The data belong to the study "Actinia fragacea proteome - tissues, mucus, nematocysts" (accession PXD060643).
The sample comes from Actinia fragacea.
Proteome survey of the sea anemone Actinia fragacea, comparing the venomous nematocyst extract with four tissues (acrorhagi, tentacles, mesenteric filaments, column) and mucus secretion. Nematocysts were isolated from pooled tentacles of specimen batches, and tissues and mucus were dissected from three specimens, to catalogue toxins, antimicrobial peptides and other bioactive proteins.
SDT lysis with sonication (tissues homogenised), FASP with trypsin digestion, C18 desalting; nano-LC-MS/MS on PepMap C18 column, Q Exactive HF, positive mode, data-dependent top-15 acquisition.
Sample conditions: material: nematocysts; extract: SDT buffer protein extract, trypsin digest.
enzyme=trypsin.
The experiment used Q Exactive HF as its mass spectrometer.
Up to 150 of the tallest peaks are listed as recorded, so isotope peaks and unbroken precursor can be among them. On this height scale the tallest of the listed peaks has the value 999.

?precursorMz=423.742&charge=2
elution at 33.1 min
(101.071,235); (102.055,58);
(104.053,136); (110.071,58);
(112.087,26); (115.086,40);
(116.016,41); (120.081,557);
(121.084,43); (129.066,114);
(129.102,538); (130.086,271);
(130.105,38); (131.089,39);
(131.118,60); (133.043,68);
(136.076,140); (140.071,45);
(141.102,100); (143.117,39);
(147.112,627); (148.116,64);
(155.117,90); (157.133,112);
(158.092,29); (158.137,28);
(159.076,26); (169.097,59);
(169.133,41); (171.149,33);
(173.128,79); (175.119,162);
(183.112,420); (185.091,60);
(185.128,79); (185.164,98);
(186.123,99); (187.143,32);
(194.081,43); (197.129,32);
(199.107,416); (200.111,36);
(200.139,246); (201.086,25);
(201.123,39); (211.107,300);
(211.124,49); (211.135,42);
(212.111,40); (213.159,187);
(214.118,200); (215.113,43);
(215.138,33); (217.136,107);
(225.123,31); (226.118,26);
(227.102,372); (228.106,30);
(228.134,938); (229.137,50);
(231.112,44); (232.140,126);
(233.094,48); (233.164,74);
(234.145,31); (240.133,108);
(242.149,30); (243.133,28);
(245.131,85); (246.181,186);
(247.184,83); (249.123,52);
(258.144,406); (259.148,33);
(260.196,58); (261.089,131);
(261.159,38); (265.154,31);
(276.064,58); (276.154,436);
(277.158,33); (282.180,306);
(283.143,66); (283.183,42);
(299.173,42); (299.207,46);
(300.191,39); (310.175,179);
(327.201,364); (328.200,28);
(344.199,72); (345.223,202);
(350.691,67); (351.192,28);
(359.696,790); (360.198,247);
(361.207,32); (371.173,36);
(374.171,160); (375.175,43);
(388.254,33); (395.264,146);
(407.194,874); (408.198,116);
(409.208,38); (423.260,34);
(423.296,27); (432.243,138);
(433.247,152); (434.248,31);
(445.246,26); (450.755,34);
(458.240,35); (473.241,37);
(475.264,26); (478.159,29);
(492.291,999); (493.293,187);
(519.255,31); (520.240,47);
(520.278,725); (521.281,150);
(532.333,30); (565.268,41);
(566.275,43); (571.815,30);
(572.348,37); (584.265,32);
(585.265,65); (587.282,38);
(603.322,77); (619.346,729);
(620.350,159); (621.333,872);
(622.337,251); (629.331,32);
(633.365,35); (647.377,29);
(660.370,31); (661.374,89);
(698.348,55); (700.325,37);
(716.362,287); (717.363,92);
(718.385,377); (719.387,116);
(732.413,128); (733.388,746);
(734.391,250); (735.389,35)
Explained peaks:
* 102.055 = E immonium
* 104.053 = M immonium
* 129.102 = y1-H2O
* 130.086 = y1-NH3
* 130.105 = y1-H2O 13C
* 131.089 = y1-NH3 13C
* 147.112 = y1
* 148.116 = y1 13C
* 200.139 = a2
* 211.107 = b2-NH3
* 212.111 = b2-NH3 13C
* 228.134 = b2
* 229.137 = b2 13C
* 258.144 = y2-H2O
* 259.148 = y2-H2O 13C
* 276.154 = y2
* 277.158 = y2 13C
* 299.207 = a3
* 310.175 = y5++
* 327.201 = b3
* 344.199 = int(VIM)
* 374.171 = int(IME)
* 375.175 = int(IME) 13C
* 407.194 = y3
* 408.198 = y3 13C
* 458.240 = int(NVIM)
* 473.241 = int(VIME)
* 520.278 = y4
* 521.281 = y4 13C
* 619.346 = y5
* 620.350 = y5 13C
* 716.362 = y6-NH3
* 717.363 = y6-NH3 13C
* 733.388 = y6
* 734.391 = y6 13C
* 735.389 = y6 13C2
Peptide candidates: {"LNVIMEK": "confident, 99%"}
Calculated monoisotopic mass: 845.4681 Da
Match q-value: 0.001
Precursor neutral mass: 845.469 Da